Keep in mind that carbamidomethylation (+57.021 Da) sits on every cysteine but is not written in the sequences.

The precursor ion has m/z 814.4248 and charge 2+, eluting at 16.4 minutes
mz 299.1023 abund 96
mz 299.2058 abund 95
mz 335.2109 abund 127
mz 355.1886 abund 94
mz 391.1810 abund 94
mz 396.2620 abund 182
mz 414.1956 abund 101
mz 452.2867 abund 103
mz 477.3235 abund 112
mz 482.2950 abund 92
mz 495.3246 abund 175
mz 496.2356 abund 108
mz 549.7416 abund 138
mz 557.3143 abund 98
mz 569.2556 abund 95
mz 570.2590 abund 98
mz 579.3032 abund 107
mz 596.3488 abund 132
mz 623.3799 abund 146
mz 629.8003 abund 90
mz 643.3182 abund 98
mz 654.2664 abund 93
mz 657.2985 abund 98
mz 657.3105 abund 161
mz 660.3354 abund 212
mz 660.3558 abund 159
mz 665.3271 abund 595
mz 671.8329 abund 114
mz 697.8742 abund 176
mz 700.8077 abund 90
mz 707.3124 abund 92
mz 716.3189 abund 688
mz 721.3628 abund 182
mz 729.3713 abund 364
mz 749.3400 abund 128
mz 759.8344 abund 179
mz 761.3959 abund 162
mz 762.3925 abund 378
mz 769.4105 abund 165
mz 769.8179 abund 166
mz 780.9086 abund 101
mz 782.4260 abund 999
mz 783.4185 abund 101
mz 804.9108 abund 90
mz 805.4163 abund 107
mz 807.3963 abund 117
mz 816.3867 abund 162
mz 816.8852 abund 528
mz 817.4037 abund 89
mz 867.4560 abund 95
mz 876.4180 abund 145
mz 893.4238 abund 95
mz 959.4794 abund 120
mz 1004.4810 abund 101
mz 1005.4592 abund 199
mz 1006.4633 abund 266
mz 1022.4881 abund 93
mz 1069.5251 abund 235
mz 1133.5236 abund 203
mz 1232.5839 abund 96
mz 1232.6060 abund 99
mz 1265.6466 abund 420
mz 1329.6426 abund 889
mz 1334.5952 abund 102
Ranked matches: {"GLKPVQEDTPQLM[Oxidation]R": "99%"}
Modified residues: oxidation on M13 | Explained intensity: 47% | Cleavages seen: 8 of 13 | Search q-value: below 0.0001 | From protein: Ras association domain-containing protein 2 (Rassf2, Q8BMS9) | Residues: 129-142 | Organism: Mus musculus | Neutral mass: 1626.835 Da | Stretches of unproven order: G1-L2, P10-R14
Peaks accounted for:
parent-CH4SO++ 782.4260
y11+ 1329.6426
y11++ 665.3271
y11-CH4SO+ 1265.6466
y12++ 729.3713
y9-CH4SO+ 1069.5251
y9+ 1133.5236
y8+ 1005.4592
b4+ 396.2620
b5+ 495.3246
y6+ 761.3959
y5+ 660.3558
b6+ 623.3799
y7+ 876.4180
y5-CH4SO+ 596.3488
b5-H2O+ 477.3235
parent-H2O++ 805.4163
y5-NH3+ 643.3182
y10+ 1232.5839
b3+ 299.2058
int(PVQED) 569.2556
b8+ 867.4560

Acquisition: Sample source (organism): Mus musculus. Conditions of this sample: material: spleen macrophages; health: beta-thalassemia; genotype: Hbbth3/+ (heterozygous beta1/beta2 globin deletion). The enzyme used for digestion was trypsin. Which instrument? timsTOF Pro 2.